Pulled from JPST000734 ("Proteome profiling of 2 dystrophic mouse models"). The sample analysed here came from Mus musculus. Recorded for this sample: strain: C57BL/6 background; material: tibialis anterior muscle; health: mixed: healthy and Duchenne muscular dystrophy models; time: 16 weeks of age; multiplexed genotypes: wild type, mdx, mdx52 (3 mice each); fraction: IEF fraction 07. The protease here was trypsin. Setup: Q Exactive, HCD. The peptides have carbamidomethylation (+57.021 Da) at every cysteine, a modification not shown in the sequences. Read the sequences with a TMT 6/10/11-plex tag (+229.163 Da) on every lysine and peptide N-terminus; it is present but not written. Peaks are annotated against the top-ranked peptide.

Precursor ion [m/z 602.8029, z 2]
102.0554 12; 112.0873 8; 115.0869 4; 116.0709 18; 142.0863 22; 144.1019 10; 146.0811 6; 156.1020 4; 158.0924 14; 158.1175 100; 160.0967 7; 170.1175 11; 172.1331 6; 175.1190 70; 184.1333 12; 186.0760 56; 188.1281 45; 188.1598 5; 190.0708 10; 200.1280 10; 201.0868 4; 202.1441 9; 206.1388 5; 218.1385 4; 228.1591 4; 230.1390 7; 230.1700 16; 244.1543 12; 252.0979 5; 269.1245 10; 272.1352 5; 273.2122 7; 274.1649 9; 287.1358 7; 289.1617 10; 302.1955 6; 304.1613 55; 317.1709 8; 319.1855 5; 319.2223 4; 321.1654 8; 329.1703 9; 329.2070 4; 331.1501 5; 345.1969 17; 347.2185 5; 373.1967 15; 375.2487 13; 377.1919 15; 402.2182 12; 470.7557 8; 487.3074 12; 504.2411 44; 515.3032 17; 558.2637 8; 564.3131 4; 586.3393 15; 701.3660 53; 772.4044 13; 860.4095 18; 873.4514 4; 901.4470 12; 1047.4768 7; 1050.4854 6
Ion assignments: 175.1190 [y1] | 304.1613 [y2] | 701.3660 [b5] | 504.2411 [y4] | 860.4095 [y8] | 345.1969 [b1] | 515.3032 [b3] | 230.1700 [intact tag] | 586.3393 [b4] | 158.0924 [y1-NH3] | 772.4044 [b6] | 487.3074 [a3] | 901.4470 [b7] | 102.0554 [Imm-E] | 402.2182 [b2] | 112.0873 [Imm-R-NH3] | 287.1358 [y2-NH3] | 873.4514 [a7]
Candidate: DGLADAEER - high
Modifications: only the fixed ones; Molecular formula: C46[13C]4H82N13[15N]O20; Calculated mass: 1203.5934 Da; Precursor error: -1.8 ppm; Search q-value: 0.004; Source protein: Myosin-4 (Myh4, Q5SX39); Neutral mass: 1203.591 Da; Stretches of unproven order: none